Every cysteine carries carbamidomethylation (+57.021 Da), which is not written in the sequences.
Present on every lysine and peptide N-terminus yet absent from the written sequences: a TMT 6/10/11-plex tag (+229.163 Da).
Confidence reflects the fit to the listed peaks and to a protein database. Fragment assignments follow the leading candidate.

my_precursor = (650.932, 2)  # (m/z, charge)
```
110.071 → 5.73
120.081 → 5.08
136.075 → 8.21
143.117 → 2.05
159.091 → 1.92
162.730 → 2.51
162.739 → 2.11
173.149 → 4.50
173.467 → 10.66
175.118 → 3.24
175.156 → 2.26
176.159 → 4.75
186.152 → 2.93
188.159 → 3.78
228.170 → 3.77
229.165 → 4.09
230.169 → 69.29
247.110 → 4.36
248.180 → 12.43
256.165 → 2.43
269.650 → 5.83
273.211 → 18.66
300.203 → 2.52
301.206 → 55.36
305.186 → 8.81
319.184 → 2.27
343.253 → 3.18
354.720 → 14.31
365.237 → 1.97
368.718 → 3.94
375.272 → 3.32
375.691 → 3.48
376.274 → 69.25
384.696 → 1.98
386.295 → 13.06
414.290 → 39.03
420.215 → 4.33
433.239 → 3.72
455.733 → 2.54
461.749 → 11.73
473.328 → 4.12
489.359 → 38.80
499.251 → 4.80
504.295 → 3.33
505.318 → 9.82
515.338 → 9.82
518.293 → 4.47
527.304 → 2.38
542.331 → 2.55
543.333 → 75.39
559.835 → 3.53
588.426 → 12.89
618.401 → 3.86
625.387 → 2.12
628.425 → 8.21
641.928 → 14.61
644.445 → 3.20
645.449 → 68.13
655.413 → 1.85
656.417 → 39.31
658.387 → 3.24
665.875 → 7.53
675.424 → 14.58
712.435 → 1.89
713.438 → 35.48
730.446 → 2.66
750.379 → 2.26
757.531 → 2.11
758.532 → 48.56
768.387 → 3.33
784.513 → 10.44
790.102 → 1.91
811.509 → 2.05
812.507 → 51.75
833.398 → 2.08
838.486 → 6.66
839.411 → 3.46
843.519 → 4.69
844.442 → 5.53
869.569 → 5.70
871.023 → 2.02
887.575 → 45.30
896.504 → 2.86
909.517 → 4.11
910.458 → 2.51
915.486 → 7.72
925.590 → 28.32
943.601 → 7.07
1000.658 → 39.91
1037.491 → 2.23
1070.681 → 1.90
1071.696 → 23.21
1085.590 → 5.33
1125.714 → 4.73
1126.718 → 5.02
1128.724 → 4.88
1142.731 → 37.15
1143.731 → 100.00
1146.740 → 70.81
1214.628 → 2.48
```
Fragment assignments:
y1 +K	376.274
y2 +L	489.359
y3 +V	588.426
y4 +G	645.449
y5 +L	758.532
y6 +E	887.575
y7 +I	1000.658
b1 +A	301.206
b2 +I	414.290
b3 +E	543.333
b4 +L	656.417
b5 +G	713.438
b6 +V	812.507
b7 +L	925.590
y4-NH3	628.425
y6-H2O	869.569
a1	273.211
a2	386.295
a3	515.338
a6	784.513
p-H2O^2	641.928
tag ion	230.169
Candidate peptides: {"AIELGVLK": 0.99}
Modifications: only the fixed ones
Chemical formula: C55[13C]8H111N11[15N]2O15
Calculated monoisotopic mass: 1299.8532 Da
Intensity explained: 59%
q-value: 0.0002
Species: Chaetomium thermophilum
Measured neutral mass: 1299.849 Da

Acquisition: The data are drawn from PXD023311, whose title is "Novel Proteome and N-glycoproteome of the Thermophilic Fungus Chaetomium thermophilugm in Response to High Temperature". The sample originates from Thermochaetoides thermophila. Conditions of this sample: strain: CGMCC 3.17990; material: mycelium; medium: CCM medium; time: 3 days growth; temperature: 30, 50 and 55 °C mixed in one TMT set; fraction: 14. Enzymatic digestion was performed using trypsin. The instrument in this experiment was Q Exactive Plus; ions were fragmented by HCD.